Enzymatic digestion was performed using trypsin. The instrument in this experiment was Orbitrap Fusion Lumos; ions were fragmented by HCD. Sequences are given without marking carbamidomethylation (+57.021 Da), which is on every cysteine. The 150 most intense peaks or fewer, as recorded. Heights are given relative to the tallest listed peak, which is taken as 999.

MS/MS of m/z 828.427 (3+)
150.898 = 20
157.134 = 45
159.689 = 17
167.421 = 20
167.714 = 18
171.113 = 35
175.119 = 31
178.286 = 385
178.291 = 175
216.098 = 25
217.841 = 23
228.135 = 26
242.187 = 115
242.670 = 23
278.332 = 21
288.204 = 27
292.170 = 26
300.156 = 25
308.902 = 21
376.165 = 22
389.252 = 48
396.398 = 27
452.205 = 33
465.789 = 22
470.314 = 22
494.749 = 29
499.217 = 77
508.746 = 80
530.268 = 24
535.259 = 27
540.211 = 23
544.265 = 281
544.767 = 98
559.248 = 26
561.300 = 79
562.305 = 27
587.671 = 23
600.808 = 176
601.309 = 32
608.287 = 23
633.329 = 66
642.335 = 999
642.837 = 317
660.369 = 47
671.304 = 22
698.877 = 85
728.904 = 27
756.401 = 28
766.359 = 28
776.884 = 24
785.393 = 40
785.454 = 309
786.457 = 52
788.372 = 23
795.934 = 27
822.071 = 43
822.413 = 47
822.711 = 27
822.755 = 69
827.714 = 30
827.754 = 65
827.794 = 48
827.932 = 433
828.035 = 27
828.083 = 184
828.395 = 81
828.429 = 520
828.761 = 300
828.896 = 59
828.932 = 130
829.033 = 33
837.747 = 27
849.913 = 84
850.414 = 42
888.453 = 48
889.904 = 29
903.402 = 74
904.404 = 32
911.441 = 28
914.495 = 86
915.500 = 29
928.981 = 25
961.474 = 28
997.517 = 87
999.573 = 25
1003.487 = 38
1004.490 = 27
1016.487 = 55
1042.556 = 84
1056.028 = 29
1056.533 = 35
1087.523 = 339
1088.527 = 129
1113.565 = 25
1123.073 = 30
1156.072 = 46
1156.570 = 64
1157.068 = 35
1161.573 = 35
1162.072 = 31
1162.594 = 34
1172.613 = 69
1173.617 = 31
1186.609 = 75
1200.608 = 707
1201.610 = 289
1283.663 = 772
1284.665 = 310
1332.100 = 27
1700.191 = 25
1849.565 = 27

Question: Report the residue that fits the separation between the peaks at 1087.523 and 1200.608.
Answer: The gap is 113.085, which matches leucine or isoleucine (L/I), residue mass 113.084.

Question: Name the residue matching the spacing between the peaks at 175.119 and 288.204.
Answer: The separation is 113.085, consistent with leucine or isoleucine (L/I) at residue mass 113.084.

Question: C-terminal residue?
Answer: Arginine, R.

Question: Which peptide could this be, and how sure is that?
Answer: TRPCTTADLALPGSQEPAEVTLR
How sure: high
Next best: none found

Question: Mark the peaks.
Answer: 175.12 (y1) | 216.10 (int. SQ) | 288.20 (y2) | 300.16 (int. ADL) | 389.25 (y3) | 452.21 (b8^2+) | 470.31 (y4-H2O) | 499.22 (int. PGSQE) | 508.75 (b9^2+) | 535.26 (b10-H2O^2+) | 544.27 (b10^2+) | 544.77 (b10^2+ iso1) | 600.81 (b11^2+) | 601.31 (b11^2+ iso1) | 633.33 (y12-H2O^2+) | 642.34 (y12^2+) | 642.84 (y12^2+ iso1) | 698.88 (y13^2+) | 776.88 (b15-NH3^2+) | 785.39 (b15^2+) | 785.45 (y7) | 786.46 (y7 iso1) | 788.37 (b7) | 828.43 (parent^3+) | 828.76 (parent^3+ iso1) | 849.91 (b16^2+) | 850.41 (b16^2+ iso1) | 903.40 (b8) | 904.40 (b8 iso1) | 914.50 (y8) | 915.50 (y8 iso1) | 1016.49 (b9) | 1042.56 (y9) | 1056.03 (y20-H2O^2+) | 1056.53 (y20-H2O^2+ iso1) | 1087.52 (b10) | 1088.53 (b10 iso1) | 1113.57 (y21^2+) | 1172.61 (a11) | 1173.62 (a11 iso1) | 1186.61 (y11) | 1200.61 (b11) | 1201.61 (b11 iso1) | 1283.66 (y12) | 1284.67 (y12 iso1)

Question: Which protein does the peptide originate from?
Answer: Anaerobic glycerol-3-phosphate dehydrogenase subunit A (glpA, P0A9C1), residues 376 to 398.

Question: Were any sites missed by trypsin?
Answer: No missed cleavages.

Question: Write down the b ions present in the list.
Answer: b7, b8, b9, b10, b11, b15 and b16.

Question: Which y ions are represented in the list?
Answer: y1, y2, y3, y7, y8, y9, y11, y12, y13 and y21.